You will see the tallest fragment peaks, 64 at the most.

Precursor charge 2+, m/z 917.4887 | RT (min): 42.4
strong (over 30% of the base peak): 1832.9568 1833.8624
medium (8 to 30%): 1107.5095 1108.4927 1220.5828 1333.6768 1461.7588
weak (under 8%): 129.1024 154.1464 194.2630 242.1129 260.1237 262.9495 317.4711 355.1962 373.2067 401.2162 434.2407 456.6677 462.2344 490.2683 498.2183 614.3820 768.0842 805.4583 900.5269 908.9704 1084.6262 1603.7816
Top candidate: TGTIKLLNENSYVPRE [0.90]
Modified residues: none; Elemental formula: C80H132N22O27; Bonds covered: 6 of 15; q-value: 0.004; Organism: Homo sapiens
Assigned peaks: y3 at 401.2162 | y9 at 1107.5095 | y10 at 1220.5828 | y11 at 1333.6768 | y12 at 1461.7588 | b3 at 260.1237 | b4 at 373.2067 | b6 at 614.3820 | b3-H2O at 242.1129 | b4-H2O at 355.1962 | precursor-NH3++ at 908.9704

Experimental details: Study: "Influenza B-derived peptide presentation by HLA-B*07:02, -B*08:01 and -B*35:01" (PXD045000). Sample organism: Homo sapiens. The peptides were not produced by a protease digestion step. The instrument was Q Exactive.